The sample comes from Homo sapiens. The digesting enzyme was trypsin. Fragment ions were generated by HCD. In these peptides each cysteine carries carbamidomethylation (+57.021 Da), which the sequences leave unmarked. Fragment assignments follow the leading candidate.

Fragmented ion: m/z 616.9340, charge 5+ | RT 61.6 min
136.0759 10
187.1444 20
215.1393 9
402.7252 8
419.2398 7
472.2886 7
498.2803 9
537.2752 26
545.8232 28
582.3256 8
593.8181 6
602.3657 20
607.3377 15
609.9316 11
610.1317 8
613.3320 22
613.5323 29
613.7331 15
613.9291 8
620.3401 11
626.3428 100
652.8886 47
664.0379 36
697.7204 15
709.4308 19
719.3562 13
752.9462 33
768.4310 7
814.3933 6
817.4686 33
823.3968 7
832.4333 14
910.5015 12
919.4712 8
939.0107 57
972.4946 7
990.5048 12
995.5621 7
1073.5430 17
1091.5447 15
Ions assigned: y8²⁺ 472.2886 | y9²⁺ +F 545.8232 | y10²⁺ +I 602.3657 | y11²⁺ +T 652.8886 | y12²⁺ +L 709.4308 | y13²⁺ +S 752.9462 | y14²⁺ +E 817.4686 | y16²⁺ +GE 910.5015 | y16³⁺ 607.3377 | y17²⁺ +G 939.0107 | y17³⁺ 626.3428 | y18²⁺ +L 995.5621 | y18³⁺ 664.0379 | y19³⁺ +T 697.7204 | b6 719.3562 | b7 +L 832.4333 | b8 +S 919.4712 | b9 +A 990.5048 | b10 +T 1091.5447 | b9-H2O 972.4946 | b10-H2O 1073.5430 | b10-H2O²⁺ 537.2752 | b11-H2O²⁺ 593.8181 | b16-H2O²⁺ 823.3968 | parent-H2O⁵⁺ 613.3320 | parent-NH3⁵⁺ 613.5323 | internal TL-CO 187.1444 | internal TL 215.1393 | immonium Y 136.0759 | parent-NH3⁵⁺ 13C 613.7331 | parent-NH3⁵⁺ 13C2 613.9291
ID: YGTHFLLSATLGGEESLTIFVDKQKLGR
Confidence in the match: 99%
Modified residues: none; Chemical formula: C140H222N36O42; Cleavages seen: 14 of 27; Protein match: BMP/retinoic acid-inducible neural-specific protein 2 (BRINP2, Q9C0B6); Residues: 142-169